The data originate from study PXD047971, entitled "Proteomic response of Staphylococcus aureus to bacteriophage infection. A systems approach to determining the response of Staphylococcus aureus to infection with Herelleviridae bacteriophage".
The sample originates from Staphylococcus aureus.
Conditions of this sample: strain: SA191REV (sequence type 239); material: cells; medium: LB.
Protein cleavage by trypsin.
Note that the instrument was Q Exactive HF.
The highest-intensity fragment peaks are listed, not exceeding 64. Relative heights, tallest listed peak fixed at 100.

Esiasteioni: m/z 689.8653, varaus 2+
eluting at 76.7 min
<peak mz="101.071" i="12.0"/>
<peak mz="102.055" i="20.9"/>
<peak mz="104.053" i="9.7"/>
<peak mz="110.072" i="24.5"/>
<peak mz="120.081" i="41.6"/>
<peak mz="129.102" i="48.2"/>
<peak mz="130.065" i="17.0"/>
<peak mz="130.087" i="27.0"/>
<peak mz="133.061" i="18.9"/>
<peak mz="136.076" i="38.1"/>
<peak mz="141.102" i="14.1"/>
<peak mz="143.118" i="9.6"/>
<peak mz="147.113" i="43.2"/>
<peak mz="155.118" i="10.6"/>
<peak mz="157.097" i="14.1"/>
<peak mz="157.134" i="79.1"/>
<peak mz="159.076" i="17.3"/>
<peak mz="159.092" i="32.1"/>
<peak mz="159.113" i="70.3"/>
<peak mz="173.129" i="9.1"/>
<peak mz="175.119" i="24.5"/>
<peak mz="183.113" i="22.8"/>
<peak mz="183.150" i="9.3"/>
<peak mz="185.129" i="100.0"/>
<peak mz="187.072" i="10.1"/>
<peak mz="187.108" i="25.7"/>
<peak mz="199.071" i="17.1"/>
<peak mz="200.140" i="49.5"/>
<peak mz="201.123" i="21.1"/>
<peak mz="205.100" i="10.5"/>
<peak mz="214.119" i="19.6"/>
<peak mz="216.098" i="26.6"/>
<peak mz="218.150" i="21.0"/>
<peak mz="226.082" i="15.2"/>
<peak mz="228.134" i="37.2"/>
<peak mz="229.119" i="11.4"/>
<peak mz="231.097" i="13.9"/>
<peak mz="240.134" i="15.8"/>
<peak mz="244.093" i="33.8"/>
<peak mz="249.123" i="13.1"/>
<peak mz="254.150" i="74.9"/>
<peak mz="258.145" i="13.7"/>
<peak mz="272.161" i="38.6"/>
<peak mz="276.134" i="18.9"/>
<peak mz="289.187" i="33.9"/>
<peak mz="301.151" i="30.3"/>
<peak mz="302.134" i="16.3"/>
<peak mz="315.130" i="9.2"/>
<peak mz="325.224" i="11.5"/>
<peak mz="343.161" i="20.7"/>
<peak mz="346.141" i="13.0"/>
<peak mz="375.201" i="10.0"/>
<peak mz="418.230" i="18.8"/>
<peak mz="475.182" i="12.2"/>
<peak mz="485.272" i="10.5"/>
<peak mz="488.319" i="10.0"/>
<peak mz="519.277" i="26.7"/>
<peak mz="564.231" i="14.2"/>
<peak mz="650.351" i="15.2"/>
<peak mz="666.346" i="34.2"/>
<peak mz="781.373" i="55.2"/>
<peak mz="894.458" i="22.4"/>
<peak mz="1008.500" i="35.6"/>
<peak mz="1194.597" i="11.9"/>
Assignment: IASVNIDFTEAAK, probability 99%
Modified residues: none; Elemental formula: C61H99N15O21; Monoisotopic mass: 1377.7140 Da; Precursor mass error: +1.5 ppm; Backbone bonds with an ion: 11 of 12; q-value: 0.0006; From protein: Catabolite control protein A (ccpA, P67655); Protein positions: 154-166; Protein's organism: Staphylococcus aureus; Specificity: one end was not made by the enzyme; Residues whose order the peaks leave open: I1-A2
Peak identities: 147.11 (y1), 218.15 (y2), 289.19 (y3), 418.23 (y4), 519.28 (y5), 666.35 (y6), 781.37 (y7), 894.46 (y8), 1008.50 (y9), 1194.60 (y11), 185.13 (b2), 272.16 (b3), 485.27 (b5), 129.10 (y1-18), 130.09 (y1-17), 200.14 (y2-18), 201.12 (y2-17), 254.15 (b3-18), 157.13 (a2), 159.08 (int(AS)), 159.11 (int(SV-28)), 187.11 (int(SV)), 214.12 (int(VN)), 228.13 (int(NI)), 229.12 (int(ID)), 231.10 (int(TE)), 240.13 (int(ASV-18)), 249.12 (int(FT)), 258.15 (int(ASV)), 301.15 (int(SVN)), 302.13 (int(TEA)), 343.16 (int(NID)), 102.06 (E immonium), 120.08 (F immonium)